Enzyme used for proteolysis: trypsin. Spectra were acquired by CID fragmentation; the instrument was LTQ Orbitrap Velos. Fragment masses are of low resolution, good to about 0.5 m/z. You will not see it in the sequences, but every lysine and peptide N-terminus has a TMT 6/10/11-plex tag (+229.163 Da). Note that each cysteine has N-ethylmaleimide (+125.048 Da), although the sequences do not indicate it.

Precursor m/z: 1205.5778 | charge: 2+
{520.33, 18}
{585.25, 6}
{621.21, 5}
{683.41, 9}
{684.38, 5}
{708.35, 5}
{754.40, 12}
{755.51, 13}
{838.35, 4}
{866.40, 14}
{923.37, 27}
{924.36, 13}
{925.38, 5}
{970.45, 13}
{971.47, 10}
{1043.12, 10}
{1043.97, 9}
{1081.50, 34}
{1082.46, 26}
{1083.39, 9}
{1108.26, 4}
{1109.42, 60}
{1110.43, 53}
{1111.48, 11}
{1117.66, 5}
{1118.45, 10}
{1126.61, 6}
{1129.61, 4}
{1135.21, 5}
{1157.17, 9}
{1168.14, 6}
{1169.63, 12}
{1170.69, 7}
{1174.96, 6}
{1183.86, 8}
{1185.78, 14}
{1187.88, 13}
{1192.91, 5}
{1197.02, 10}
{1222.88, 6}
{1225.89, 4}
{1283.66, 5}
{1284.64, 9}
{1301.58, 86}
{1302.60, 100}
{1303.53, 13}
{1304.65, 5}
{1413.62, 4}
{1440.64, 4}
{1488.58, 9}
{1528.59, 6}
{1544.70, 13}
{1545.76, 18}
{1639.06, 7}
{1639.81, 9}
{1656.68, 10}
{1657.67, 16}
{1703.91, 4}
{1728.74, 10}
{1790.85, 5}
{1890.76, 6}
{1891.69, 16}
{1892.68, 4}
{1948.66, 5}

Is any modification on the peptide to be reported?
The answer is no.

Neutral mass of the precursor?
By the relation M = (m/z − 1.00728) × 2, M is 2409.141 Da.

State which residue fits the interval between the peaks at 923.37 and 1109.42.
The observed gap, 186.05, agrees with the residue mass of tryptophan (W), 186.08.

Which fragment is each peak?
520.33 (y3) | 621.21 (b2) | 683.41 (y4) | 684.38 (y4 iso1) | 708.35 (b3) | 754.40 (y5) | 838.35 (a5) | 866.40 (b5 or y6-17) | 923.37 (b6) | 924.36 (b6 iso1) | 970.45 (y7) | 971.47 (y7 iso1) | 1081.50 (a7) | 1109.42 (b7) | 1110.43 (b7 iso1) | 1117.66 (y8) | 1283.66 (y10-18) | 1284.64 (y10-17) | 1301.58 (y10) | 1440.64 (b10) | 1544.70 (y12) | 1656.68 (b12) | 1890.76 (b14)

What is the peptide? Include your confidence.
YCSGTGWPSFSEAYGSK
Confidence: confident

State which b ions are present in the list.
b2, b3, b6, b7, b10, b12 and b14.